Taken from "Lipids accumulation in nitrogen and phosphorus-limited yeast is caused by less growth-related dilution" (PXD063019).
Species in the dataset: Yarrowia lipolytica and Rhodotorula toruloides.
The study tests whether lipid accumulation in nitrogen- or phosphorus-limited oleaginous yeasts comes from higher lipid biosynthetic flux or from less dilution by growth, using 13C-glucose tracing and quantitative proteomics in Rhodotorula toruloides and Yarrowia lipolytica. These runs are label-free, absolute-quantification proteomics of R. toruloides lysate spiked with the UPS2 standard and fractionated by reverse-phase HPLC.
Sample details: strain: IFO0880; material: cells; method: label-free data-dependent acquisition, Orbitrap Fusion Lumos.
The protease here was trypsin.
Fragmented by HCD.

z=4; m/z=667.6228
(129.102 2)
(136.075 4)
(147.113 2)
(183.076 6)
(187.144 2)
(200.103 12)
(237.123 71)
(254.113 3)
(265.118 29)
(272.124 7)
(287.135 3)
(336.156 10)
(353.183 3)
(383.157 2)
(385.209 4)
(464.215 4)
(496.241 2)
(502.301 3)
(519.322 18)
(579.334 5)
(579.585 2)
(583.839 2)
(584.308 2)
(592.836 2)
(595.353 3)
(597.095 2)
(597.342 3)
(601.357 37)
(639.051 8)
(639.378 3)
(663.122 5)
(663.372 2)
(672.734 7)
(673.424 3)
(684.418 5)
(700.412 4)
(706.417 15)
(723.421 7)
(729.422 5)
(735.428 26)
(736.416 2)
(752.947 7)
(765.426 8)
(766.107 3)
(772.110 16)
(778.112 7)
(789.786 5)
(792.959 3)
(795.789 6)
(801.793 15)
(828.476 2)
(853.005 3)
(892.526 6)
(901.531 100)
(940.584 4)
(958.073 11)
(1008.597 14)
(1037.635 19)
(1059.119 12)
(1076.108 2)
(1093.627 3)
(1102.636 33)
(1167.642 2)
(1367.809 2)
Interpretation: TYAQSTTIPSLHTTKPPGISALALAK, probability 0.99
Theoretical neutral mass: 2666.4643 Da | Cleavages seen: 14 of 25
Marked peaks:
- 147.113: y1
- 673.424: y7
- 940.584: y10
- 1037.635: y11
- 519.322: y11^2
- 684.418: y14^2
- 752.947: y15^2
- 502.301: y15^3
- 853.005: y17^2
- 901.531: y18^2
- 601.357: y18^3
- 958.073: y19^2
- 639.051: y19^3
- 1008.597: y20^2
- 672.734: y20^3
- 1059.119: y21^2
- 706.417: y21^3
- 1102.636: y22^2
- 735.428: y22^3
- 778.112: y23^3
- 583.839: y23^4
- 801.793: y24^3
- 265.118: b2
- 336.156: b3
- 464.215: b4
- 129.102: y1-H2O
- 892.526: y18-H2O^2
- 1093.627: y22-H2O^2
- 237.123: a2
- 663.122: p-H2O^4
- 663.372: p-NH3^4
- 200.103: int AQ
- 287.135: int AQS
- 136.075: imm. Y